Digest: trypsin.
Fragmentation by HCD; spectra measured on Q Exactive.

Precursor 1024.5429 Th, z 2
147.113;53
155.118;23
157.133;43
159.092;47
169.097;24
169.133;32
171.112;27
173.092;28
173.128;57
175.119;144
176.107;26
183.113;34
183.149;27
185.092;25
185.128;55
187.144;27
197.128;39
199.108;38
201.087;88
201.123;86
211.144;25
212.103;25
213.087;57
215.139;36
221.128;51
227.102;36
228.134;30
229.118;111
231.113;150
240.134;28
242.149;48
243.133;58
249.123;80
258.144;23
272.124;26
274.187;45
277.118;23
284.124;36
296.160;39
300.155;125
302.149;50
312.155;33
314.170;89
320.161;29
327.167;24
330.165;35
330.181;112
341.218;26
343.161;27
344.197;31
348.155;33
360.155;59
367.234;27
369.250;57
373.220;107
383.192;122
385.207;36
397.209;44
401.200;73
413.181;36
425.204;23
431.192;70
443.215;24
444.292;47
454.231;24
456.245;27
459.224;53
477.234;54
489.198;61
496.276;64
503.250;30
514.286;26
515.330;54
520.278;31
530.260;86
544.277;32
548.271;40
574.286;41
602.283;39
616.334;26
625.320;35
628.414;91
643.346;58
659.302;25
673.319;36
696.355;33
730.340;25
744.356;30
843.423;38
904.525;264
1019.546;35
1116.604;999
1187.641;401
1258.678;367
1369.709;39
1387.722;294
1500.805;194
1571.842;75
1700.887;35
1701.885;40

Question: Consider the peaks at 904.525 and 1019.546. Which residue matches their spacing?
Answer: The peaks are 115.021 apart, matching aspartate (D) with residue mass 115.027.

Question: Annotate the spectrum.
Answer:
175.119  y1
274.187  y2
444.292  y4
515.330  y5
628.414  y6
904.525  y8
1019.546  y9
1116.604  y10
1187.641  y11
1258.678  y12
1387.722  y13
1500.805  y14
1571.842  y15
1700.887  y16
249.123  b2
477.234  b4
548.271  b5
1369.709  y13-H2O
231.113  b2-H2O
330.181  b3-H2O
459.224  b4-H2O
530.260  b5-H2O
643.346  b6-H2O
843.423  b8-H2O
221.128  a2
520.278  a5
157.133  int. AL-CO
169.097  int. AP
171.112  int. GI
173.092  int. EA-CO
173.128  int. TV-CO
183.113  int. TV-H2O
185.092  int. PD-CO
185.128  int. AL
201.087  int. EA
201.123  int. TV
213.087  int. PD
215.139  int. LE-CO
229.118  int. VE
240.134  int. AAP
242.149  int. IAG
243.133  int. LE
272.124  int. EAA
277.118  int. FE
284.124  int. APD
296.160  int. EAL-H2O
300.155  int. VEA
312.155  int. TVE-H2O
314.170  int. EAL
330.165  int. TVE
341.218  int. AGIV
360.155  int. PDF
385.207  int. ALEA
401.200  int. TVEA
431.192  int. APDF
443.215  int. EALE
489.198  int. PDFE
602.283  int. PDFEI
673.319  int. PDFEIA
1701.885  y16 isotope

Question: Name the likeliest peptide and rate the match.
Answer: FTVEALEAAPDFEIAGIVR
How sure: very strong, 99%
Next best: none

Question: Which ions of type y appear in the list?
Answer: y1, y2, y4, y5, y6, y8, y9, y10, y11, y12, y13, y14, y15 and y16.

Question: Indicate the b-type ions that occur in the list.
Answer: b2, b4 and b5.

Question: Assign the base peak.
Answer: mz=1116.604; ion=y10; description=the last 10 residues (PDFEIAGIVR), charge 1+